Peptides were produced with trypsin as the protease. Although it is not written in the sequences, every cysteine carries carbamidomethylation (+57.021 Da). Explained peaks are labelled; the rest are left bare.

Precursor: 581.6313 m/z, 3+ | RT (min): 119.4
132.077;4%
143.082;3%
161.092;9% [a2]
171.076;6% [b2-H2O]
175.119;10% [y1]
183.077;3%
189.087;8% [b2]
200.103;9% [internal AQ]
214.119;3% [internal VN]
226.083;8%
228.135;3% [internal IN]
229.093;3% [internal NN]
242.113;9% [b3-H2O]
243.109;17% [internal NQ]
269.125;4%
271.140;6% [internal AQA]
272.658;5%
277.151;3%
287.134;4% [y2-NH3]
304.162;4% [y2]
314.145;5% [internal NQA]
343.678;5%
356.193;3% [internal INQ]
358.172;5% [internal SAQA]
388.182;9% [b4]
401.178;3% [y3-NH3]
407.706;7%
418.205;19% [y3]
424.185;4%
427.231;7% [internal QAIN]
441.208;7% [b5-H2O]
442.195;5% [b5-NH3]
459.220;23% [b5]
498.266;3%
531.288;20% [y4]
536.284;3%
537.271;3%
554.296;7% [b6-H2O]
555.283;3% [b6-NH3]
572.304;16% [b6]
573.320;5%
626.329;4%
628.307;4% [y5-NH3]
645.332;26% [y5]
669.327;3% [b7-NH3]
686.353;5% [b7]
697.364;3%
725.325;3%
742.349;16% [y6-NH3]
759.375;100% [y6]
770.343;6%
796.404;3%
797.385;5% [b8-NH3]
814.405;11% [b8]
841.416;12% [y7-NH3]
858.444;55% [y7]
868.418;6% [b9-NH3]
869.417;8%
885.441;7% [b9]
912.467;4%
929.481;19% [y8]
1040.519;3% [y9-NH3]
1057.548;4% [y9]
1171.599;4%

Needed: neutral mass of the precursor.
1741.872 Da, where the mass equals 3 times (m/z − 1.00728).

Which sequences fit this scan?
TSAQAINQAVNNLNER [99%]